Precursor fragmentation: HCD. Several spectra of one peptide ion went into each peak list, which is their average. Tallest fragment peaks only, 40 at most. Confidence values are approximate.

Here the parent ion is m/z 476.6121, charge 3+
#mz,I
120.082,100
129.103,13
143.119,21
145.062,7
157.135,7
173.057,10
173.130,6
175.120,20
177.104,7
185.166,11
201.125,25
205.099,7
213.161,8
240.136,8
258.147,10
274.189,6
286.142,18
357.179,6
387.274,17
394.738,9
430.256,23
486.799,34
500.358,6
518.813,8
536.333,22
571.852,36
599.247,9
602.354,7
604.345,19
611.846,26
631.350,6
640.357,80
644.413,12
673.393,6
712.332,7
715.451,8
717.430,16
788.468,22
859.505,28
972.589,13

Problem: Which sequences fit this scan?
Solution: DGLAVLAALKETAR
ID confidence: confident, 99%

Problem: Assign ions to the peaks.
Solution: 145.06 a2; 173.06 b2; 175.12 y1; 185.17 internal VL-CO; 213.16 internal VL; 258.15 a3; 286.14 b3; 357.18 b4; 394.74 y7^2; 430.26 y8^2; 486.80 y9^2; 536.33 y10^2; 571.85 y11^2; 604.35 y5; 717.43 y6; 788.47 y7; 859.51 y8; 972.59 y9

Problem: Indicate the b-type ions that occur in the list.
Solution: b2, b3 and b4.